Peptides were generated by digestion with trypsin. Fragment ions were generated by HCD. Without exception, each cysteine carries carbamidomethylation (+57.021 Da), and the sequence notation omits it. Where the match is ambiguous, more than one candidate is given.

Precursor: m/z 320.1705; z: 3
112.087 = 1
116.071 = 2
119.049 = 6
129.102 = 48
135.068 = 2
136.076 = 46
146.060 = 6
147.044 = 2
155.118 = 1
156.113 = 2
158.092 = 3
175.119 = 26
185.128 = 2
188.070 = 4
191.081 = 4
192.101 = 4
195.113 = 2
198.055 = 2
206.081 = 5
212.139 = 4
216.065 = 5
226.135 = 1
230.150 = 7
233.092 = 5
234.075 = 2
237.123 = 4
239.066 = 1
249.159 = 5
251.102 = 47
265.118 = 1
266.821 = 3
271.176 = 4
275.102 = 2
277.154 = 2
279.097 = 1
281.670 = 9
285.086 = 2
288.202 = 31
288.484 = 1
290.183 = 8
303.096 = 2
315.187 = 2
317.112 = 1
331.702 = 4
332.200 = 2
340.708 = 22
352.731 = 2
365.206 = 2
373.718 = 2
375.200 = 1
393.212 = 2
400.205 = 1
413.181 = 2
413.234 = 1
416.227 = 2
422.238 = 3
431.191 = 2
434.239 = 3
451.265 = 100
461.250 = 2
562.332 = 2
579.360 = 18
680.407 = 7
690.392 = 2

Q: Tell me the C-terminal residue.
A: Arginine, R.

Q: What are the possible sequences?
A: {"DYTKYLR": "99%"}

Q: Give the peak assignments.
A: {"y1+": 175.119, "y2+": 288.202, "y3+": 451.265, "y3++": 226.135, "y4+": 579.360, "y4++": 290.183, "y5+": 680.407, "y5++": 340.708, "y6++": 422.238, "b2+": 279.097, "y1-NH3+": 158.092, "y2-NH3+": 271.176, "y3-NH3+": 434.239, "y4-NH3+": 562.332, "y4-NH3++": 281.670, "y5-H2O++": 331.702, "y6-H2O++": 413.234, "a2+": 251.102, "TK-H2O internal": 212.139, "TK internal": 230.150, "YT-CO internal": 237.123, "YL-CO internal": 249.159, "YT internal": 265.118, "YL internal": 277.154, "YTK-H2O internal": 375.200, "YTK internal": 393.212, "Imm-R-NH3": 112.087, "Imm-Y": 136.076}